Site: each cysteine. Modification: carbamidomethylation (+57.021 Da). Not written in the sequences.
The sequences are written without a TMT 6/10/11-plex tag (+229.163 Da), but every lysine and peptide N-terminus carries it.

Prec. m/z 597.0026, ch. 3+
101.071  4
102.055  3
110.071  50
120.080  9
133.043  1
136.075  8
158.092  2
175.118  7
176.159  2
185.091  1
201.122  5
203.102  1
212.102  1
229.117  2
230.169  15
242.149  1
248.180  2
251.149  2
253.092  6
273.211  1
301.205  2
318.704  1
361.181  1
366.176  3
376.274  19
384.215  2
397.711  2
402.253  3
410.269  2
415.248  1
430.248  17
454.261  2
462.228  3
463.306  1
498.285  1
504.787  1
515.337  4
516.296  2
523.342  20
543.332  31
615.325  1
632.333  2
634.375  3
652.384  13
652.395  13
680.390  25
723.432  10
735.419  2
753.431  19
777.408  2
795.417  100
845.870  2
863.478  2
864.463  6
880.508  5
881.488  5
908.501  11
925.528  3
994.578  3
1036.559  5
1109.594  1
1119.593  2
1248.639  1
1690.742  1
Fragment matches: 101.071 -> imm. Q, 102.055 -> imm. E, 110.071 -> imm. H, 120.080 -> imm. F, 201.122 -> internal-DL-CO, 229.117 -> internal-DL, 230.169 -> intact tag, 242.149 -> internal-LQ, 251.149 -> internal-LH, 253.092 -> internal-HD, 273.211 -> a(1), 301.205 -> b(1), 366.176 -> internal-LHD, 376.274 -> y(1), 402.253 -> a(2), 430.248 -> b(2), 515.337 -> a(3), 523.342 -> y(2), 543.332 -> b(3), 615.325 -> y(8)-NH3++, 634.375 -> y(3)-H2O, 652.384 -> y(3), 652.395 -> a(4), 680.390 -> b(4), 735.419 -> y(4)-H2O, 753.431 -> y(4), 777.408 -> b(5)-H2O, 795.417 -> b(5), 863.478 -> y(5)-H2O, 864.463 -> y(5)-NH3, 880.508 -> a(6), 881.488 -> y(5), 908.501 -> b(6), 994.578 -> y(6), 1036.559 -> b(7), 1109.594 -> y(7), 1119.593 -> b(8)-H2O, 1248.639 -> b(9)-H2O
Sequence: AELHDLQTEFK
Confidence: 99%
Chemical formula: C75[13C]8H131N17[15N]2O24; Error: +2.0 ppm; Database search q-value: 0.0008; Protein match: Alpha-2-macroglobulin receptor-associated protein (NEMVEDRAFT_v1g135205, A7SWE5); Organism: Nematostella vectensis

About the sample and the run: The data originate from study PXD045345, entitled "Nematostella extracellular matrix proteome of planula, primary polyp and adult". The biological material was derived from Nematostella vectensis. The sample: material: decellularized mesoglea (extracellular matrix). The proteins had been digested by trypsin. Measurements were performed with Q Exactive as the instrument.